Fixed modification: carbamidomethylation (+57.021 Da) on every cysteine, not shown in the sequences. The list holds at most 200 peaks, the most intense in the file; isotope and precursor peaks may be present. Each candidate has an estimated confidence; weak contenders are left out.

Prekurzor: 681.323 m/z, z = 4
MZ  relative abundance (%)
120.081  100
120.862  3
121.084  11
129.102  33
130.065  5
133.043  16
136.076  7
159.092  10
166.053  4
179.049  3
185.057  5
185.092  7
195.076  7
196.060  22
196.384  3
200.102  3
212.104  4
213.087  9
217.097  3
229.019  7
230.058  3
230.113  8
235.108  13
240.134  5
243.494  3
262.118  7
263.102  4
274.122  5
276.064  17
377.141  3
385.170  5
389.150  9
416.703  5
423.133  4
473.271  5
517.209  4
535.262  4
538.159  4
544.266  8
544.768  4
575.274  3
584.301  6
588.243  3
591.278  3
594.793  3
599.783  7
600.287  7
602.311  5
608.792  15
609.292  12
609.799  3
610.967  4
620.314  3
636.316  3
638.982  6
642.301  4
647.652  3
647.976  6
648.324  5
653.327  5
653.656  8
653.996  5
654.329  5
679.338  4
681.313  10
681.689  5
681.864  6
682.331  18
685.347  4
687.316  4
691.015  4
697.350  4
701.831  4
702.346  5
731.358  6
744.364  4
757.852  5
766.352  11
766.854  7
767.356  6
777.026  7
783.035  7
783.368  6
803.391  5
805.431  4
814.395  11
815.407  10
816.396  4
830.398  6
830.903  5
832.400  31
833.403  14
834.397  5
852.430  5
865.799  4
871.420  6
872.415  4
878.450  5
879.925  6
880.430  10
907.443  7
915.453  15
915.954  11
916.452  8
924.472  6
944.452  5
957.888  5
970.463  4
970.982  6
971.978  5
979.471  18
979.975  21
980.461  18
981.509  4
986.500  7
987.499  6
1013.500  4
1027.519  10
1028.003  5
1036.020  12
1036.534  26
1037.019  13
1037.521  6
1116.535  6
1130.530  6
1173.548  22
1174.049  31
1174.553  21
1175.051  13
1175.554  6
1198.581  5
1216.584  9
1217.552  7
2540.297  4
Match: KESKEETPGTEWEKVAQLCDFNP
Chance of being right: 99%
Mods: only the fixed ones; Chemical formula: C118H180N30O42S; Calculated monoisotopic mass: 2721.2592 Da; Protein match: Clathrin light chain B (CLTB, P09497); Species: Homo sapiens; Neutral mass: 2721.263 Da; Residues whose order the peaks leave open: K1-K4, P8-T10, N22-P23
Explained peaks: 120.081 = immonium F | 121.084 = immonium F iso1 | 133.043 = immonium C(cam) | 159.092 = immonium W | 200.102 = int(AQ) | 212.104 = y2-H2O | 213.087 = y2-NH3 | 230.113 = y2 | 235.108 = int(DF-CO) | 240.134 = b2-H2O | 262.118 = int(FN) | 263.102 = int(DF) | 274.122 = int(LC) | 276.064 = int(CD) | 385.170 = int(ETPG) | 389.150 = int(LCD) | 416.703 = b7 2+ | 423.133 = int(CDF) | 473.271 = b4 | 517.209 = int(QLCD) | 535.262 = b10-H2O 2+ | 544.266 = b10 2+ | 544.768 = b10 2+ iso1 | 584.301 = b5-H2O | 599.783 = b11-H2O 2+ | 600.287 = b11-H2O 2+ iso1 | 602.311 = b5 | 608.792 = b11 2+ | 609.292 = b11 2+ iso1 | 653.327 = b17 3+ | 653.656 = b17 3+ iso1 | 653.996 = b17 3+ iso2 | 654.329 = b17 3+ iso3 | 691.015 = b18 3+ | 701.831 = b12 2+ | 731.358 = b6 | 744.364 = b19 3+ | 766.352 = b13 2+ | 766.854 = b13 2+ iso1 | 767.356 = b13 2+ iso2 | 814.395 = b7-H2O | 830.398 = b14 2+ | 830.903 = b14 2+ iso1 | 832.400 = b7 | 833.403 = b7 iso1 | 871.420 = b15-NH3 2+ | 879.925 = b15 2+ | 880.430 = b15 2+ iso1 | 915.453 = b16 2+ | 915.954 = b16 2+ iso1 | 916.452 = b16 2+ iso2 | 970.463 = b17-H2O 2+ | 970.982 = b17-NH3 2+ | 979.471 = b17 2+ | 979.975 = b17 2+ iso1 | 1027.519 = b18-NH3 2+ | 1036.020 = b18 2+ | 1173.548 = b20 2+ | 1174.049 = b20 2+ iso1 | 1174.553 = b20 2+ iso2 | 1175.051 = b20 2+ iso3 | 1198.581 = b11-H2O | 1216.584 = b11

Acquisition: Source organism: Homo sapiens. Sample conditions: material: frontal cortex; clinical group: Alzheimer's disease. Cleavage enzyme: Lys-N. Spectra were acquired by HCD fragmentation; the instrument was Orbitrap Eclipse.